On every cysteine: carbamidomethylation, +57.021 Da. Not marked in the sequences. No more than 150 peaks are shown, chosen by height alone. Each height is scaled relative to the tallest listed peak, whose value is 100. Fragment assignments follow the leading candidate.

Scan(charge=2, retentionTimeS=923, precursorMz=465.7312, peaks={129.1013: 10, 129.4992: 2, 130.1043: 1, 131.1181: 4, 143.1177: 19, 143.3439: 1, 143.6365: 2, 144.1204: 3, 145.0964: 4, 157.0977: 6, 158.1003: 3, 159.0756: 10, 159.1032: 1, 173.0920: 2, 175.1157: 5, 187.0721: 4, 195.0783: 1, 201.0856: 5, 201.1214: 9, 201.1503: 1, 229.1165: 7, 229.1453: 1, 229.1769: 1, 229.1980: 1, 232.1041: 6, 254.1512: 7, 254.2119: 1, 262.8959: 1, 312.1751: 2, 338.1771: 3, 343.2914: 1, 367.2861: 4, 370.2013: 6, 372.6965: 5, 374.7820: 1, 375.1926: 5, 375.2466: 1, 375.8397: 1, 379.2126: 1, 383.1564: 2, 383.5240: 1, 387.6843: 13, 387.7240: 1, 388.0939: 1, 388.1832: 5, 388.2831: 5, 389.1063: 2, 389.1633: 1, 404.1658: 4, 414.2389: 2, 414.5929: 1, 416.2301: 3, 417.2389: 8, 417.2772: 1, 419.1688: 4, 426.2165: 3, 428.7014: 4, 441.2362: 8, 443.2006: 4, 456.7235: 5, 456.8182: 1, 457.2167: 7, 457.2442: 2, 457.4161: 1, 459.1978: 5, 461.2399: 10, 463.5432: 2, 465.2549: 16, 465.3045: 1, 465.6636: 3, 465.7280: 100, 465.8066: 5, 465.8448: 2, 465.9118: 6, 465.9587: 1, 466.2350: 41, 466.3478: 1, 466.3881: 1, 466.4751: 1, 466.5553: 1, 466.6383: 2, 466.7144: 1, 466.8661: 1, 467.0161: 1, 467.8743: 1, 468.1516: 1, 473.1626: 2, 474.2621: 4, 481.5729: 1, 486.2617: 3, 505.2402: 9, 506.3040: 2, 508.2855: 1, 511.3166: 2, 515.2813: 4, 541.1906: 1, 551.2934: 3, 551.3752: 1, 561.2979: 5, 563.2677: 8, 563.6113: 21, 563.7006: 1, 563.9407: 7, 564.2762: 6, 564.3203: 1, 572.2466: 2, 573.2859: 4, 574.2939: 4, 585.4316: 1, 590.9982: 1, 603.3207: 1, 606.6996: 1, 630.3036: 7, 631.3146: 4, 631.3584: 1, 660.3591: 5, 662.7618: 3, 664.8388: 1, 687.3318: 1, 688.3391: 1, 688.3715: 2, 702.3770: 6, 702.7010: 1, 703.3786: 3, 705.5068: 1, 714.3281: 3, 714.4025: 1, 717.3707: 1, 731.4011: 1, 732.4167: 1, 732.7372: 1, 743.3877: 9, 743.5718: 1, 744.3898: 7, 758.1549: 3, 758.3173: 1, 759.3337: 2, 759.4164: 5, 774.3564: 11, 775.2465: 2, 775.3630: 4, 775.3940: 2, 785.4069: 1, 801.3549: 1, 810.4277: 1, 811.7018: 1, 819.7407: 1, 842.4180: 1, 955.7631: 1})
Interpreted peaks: 175.1157 -> y1, 312.1751 -> y2, 426.2165 -> y3, 573.2859 -> y4, 687.3318 -> y5, 774.3564 -> y6, 387.6843 -> y6(2+), 157.0977 -> b2, 505.2402 -> b5, 428.7014 -> y7-NH3(2+), 129.1013 -> a2, 456.7235 -> parent-H2O(2+), 457.2167 -> parent-NH3(2+), 465.7280 -> parent(2+), 130.1043 -> a2 M+1, 388.1832 -> y6(2+) M+1, 688.3391 -> y5 M+1, 775.3630 -> y6 M+1
Peptide: GVSNFNHR
Confidence: near certain
Close rivals: nothing close
Modifications: none; Formula: C39H59N15O12; Theoretical neutral mass: 929.4468 Da; Share of listed intensity explained: 31%; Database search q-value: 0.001; Species: Homo sapiens; Observed mass: 929.448 Da; Order not shown by the fragments: G1-V2

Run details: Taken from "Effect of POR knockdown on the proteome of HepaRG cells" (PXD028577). The sample comes from Homo sapiens. Sample details: strain: HepaRG; material: differentiated HepaRG cells; genotype: vector control. Proteins were subjected to digestion with trypsin. The spectra were recorded on 6550 iFunnel Q-TOF LC/MS.